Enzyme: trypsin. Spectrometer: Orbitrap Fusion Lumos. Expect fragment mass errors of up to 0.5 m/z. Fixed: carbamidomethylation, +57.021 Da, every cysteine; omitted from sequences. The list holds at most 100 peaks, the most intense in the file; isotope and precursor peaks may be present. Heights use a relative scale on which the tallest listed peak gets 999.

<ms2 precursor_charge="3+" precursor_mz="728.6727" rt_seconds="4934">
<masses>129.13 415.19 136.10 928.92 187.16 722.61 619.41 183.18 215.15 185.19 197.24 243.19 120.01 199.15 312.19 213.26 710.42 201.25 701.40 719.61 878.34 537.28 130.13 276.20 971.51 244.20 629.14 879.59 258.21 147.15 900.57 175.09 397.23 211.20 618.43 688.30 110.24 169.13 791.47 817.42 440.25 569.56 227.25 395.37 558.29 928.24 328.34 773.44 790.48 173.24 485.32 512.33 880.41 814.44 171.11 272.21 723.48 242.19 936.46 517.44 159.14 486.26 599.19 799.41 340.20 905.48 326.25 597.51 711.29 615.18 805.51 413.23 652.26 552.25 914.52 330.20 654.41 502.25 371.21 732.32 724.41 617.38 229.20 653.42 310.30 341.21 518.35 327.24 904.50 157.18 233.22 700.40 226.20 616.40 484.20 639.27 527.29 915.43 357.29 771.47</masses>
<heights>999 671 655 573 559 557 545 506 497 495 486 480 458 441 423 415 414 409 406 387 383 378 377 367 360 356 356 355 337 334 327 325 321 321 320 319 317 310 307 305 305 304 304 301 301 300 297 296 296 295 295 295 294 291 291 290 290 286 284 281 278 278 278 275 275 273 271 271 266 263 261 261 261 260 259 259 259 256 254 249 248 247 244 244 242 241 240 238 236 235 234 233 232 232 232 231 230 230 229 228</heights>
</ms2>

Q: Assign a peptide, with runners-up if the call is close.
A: QDLEMEALTFKPEDWGM(+15.99)K [firm]

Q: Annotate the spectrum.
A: y1-H2O at 129.13, imm. F at 120.01, y7 at 878.34, y4 at 537.28, y1 at 147.15, b7 at 817.42, imm. W at 159.14, b5-H2O at 599.19, b7-H2O at 799.41, b3-NH3 at 340.20, y5 at 652.26, y15++ at 914.52, b5 at 617.38, b3 at 357.29

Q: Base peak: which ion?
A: Peak m/z 129.13 -> y1-H2O: the last residue (K), charge 1+ after loss of water.

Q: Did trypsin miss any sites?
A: Count: 0.

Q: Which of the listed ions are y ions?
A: y1, y4, y5, y7 and y15.

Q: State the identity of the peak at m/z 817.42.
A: That's b7 at m/z 817.42, in other words the first 7 residues (QDLEMEA), charge 1+.